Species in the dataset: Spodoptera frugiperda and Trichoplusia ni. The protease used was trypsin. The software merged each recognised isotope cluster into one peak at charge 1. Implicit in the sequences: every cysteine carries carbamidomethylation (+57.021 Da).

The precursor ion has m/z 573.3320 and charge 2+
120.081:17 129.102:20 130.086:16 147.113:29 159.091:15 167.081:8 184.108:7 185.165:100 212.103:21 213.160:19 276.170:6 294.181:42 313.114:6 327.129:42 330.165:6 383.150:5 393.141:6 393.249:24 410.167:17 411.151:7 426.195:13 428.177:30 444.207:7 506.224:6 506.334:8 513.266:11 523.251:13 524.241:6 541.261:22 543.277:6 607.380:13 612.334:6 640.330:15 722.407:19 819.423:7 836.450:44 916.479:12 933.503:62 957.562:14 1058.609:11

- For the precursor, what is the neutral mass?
  1144.649 Da. Working: subtract the proton mass 1.00728 from the m/z, then multiply by 2.

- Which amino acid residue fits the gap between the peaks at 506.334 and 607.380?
  The distance between the peaks is 101.046, which fits the residue mass of threonine (T), 101.048.

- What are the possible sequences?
  LVPNDTIVFK (99%)

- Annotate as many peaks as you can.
  * 120.081 = imm. F
* 129.102 = y1-H2O
* 130.086 = y1-NH3
* 147.113 = y1
* 184.108 = int(PN-CO)
* 185.165 = a2
* 212.103 = int(PN)
* 213.160 = b2
* 276.170 = y2-H2O
* 294.181 = y2
* 327.129 = int(PND)
* 330.165 = int(DTI)
* 393.249 = y3
* 426.195 = int(VPND)
* 428.177 = int(PNDT)
* 444.207 = int(NDTI)
* 506.334 = y4
* 541.261 = int(PNDTI)
* 607.380 = y5
* 612.334 = a6
* 640.330 = b6
* 722.407 = y6
* 819.423 = y7-NH3
* 836.450 = y7
* 916.479 = y8-NH3
* 933.503 = y8

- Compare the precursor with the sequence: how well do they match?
  Since the calculated m/z is 573.3319, the error works out to +0.2 ppm.